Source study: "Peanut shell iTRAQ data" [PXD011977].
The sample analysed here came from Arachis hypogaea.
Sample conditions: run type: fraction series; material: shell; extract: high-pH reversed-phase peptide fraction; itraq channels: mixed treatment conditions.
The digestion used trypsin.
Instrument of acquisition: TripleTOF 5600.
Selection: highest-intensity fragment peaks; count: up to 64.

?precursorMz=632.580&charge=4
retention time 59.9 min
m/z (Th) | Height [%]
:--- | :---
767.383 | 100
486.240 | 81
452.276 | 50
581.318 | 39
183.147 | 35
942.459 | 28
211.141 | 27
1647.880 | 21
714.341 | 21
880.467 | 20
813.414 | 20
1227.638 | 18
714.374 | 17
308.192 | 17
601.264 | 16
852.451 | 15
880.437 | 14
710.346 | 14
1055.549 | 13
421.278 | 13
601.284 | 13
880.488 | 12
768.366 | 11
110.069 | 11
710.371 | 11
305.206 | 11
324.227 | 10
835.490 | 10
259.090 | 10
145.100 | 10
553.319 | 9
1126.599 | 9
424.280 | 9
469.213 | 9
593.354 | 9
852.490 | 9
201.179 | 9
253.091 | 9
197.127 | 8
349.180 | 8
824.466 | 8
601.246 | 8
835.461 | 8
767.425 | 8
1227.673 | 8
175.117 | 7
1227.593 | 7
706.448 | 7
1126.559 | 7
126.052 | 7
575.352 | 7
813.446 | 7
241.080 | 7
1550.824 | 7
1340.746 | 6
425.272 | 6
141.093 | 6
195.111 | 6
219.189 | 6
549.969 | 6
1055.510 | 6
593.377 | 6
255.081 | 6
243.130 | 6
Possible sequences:
* [iTRAQ8plex]-FEEGLPPILTALEVLDHSSR, almost certain
Calculated mass: 2526.3637 Da | Bonds covered: 17 of 19 | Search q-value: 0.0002 | Measured neutral mass: 2526.291 Da | Stretches of unproven order: P7-I8
What each peak is: 110.069 H immonium, 175.117 y1, 183.147 internal LP-CO, 195.111 internal PP, 211.141 internal LP, 241.080 internal EE-H2O, 243.130 internal LE, 253.091 internal DH, 259.090 internal EE, 305.206 whole tag, 308.192 internal LPP, 324.227 internal PIL, 349.180 y3, 421.278 internal LPPI, 424.280 a1, 425.272 internal PILT, 452.276 b1, 469.213 y4-NH3, 486.240 y4, 549.969 y15+++, 553.319 a2, 581.318 b2, 593.354 internal PPILTA, 601.264 y5, 710.371 b3, 714.341 y6, 767.383 b4, 767.425 y14-NH3++, 813.414 y7, 824.466 y15++, 880.467 b5, 942.459 y8, 1055.549 y9, 1126.599 y10, 1227.638 y11, 1340.746 y12, 1550.824 y14, 1647.880 y15